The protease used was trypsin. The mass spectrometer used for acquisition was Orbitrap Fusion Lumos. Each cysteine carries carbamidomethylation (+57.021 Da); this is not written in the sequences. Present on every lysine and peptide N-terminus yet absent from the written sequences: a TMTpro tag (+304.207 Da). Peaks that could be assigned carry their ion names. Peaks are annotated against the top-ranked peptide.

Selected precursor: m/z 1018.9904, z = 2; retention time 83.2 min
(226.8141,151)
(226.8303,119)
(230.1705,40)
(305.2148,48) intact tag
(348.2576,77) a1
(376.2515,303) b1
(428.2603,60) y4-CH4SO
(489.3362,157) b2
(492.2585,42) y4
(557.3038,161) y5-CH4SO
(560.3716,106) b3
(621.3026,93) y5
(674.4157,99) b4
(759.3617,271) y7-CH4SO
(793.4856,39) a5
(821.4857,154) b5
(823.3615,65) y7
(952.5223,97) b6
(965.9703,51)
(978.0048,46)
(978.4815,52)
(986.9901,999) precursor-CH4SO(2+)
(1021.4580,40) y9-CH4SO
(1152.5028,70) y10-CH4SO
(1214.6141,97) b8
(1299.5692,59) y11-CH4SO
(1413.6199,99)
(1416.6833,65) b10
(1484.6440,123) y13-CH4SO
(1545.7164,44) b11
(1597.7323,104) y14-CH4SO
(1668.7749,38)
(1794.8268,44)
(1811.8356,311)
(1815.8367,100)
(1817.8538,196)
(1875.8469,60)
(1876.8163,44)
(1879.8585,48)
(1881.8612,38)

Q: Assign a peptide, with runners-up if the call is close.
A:
  ALANFMFDSDEAM[Oxidation]VR (99%)

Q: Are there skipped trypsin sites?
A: No.

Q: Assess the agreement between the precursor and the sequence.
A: theoretical_mz=1018.9907; error=-0.3 ppm.

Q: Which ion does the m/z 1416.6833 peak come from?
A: The signal at m/z 1416.6833 corresponds to b10, namely the first 10 residues (ALANFMFDSD), charge 1+.

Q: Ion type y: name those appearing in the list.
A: y4, y5 and y7.